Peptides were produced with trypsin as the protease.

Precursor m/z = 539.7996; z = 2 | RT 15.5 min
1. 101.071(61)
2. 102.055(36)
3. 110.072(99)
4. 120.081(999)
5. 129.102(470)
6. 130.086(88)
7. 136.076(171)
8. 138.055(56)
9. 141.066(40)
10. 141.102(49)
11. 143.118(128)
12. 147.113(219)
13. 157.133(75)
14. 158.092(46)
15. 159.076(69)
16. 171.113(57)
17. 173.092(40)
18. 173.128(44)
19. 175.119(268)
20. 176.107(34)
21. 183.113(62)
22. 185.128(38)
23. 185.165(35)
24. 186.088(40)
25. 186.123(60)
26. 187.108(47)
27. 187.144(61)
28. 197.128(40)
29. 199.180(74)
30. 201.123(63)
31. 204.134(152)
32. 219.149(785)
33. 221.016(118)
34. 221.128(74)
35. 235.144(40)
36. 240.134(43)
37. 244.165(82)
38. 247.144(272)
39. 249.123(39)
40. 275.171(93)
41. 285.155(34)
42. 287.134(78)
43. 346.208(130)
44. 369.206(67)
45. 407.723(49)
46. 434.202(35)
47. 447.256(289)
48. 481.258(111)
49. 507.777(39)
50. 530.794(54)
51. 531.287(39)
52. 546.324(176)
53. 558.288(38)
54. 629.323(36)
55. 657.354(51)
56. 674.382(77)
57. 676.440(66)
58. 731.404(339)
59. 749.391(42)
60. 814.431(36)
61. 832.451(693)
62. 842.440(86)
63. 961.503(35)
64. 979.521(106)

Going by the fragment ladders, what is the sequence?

Neutral precursor mass: 1077.585 Da, from m/z 539.7996 at charge 2+.

y series | from C-terminus | start H2O + H+ (19.018):
y1 147.113: +128.095 = K
y2 204.134: +57.021 = G
y3 275.171: +71.037 = A
y4 346.208: +71.037 = A
y5 447.256: +101.048 = T
y6 546.324: +99.068 = V
y7 674.382: +128.058 = Q
y8 731.404: +57.022 = G
y9 832.451: +101.047 = T
y10 979.521: +147.070 = F
Remaining mass between the last y ion and MH+: 99.07 = V

The spectrum matches VFTGQVTAAGK, whose calculated mass is 1077.582 Da.

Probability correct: 99%
Fragment assignments: 101.07 [immonium Q] | 120.08 [immonium F] | 129.10 [y1-H2O] | 130.09 [y1-NH3] | 141.07 [internal TG-H2O] | 147.11 [y1] | 158.09 [internal GQ-CO] | 159.08 [internal TG] | 173.09 [internal TA] | 173.13 [internal VT-CO] | 183.11 [internal VT-H2O] | 186.09 [internal GQ] | 186.12 [y2-H2O] | 187.11 [y2-NH3] | 201.12 [internal VT] | 204.13 [y2] | 219.15 [a2] | 221.13 [internal FT-CO] | 247.14 [b2] | 249.12 [internal FT] | 275.17 [y3] | 285.16 [internal GQV] | 287.13 [internal TGQ] | 346.21 [y4] | 407.72 [y9-H2O^2] | 434.20 [internal FTGQ] | 447.26 [y5] | 481.26 [y10-H2O^2] | 530.79 [parent-H2O^2] | 531.29 [parent-NH3^2] | 546.32 [y6] | 657.35 [y7-NH3] | 674.38 [y7] | 731.40 [y8] | 832.45 [y9] | 961.50 [y10-H2O] | 979.52 [y10]